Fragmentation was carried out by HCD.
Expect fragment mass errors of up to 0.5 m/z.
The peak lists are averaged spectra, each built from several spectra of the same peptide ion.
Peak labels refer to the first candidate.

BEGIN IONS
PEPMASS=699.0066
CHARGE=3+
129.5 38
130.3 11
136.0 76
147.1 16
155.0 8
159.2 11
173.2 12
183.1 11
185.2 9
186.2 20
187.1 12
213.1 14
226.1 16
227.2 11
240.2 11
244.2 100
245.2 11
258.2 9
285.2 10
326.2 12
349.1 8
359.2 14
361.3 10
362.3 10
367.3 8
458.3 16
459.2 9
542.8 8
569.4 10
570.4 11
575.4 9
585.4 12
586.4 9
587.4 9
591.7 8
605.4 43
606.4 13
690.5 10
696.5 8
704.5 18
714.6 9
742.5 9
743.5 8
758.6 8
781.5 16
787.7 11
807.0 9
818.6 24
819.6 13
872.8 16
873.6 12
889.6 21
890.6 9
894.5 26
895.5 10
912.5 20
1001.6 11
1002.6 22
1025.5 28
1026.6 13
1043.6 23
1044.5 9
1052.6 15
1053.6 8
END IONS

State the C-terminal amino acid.
That is lysine (K).

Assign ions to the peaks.
147.1 = y_1 +K; 244.2 = y_2 +P; 359.2 = y_3 +D; 458.3 = y_4 +V; 605.4 = y_5 +F; 704.5 = y_6 +V; 818.6 = y_7 +N; 889.6 = y_8 +A; 1052.6 = y_9 +Y; 587.4 = b_5; 912.5 = b_8 +PDI; 1043.6 = b_9 +M; 696.5 = b_12(2+) +YAN; 183.1 = b_2-H2O; 894.5 = b_8-H2O; 1025.5 = b_9-H2O; 173.2 = a_2; 136.0 = immonium Y; 606.4 = y_5 M+1; 890.6 = y_8 M+1; 895.5 = b_8-H2O M+1; 1026.6 = b_9-H2O M+1; 1044.5 = b_9 M+1; 1053.6 = y_9 M+1

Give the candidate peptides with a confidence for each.
EAEEKPDIMYANVFVDPK, almost certain, 99%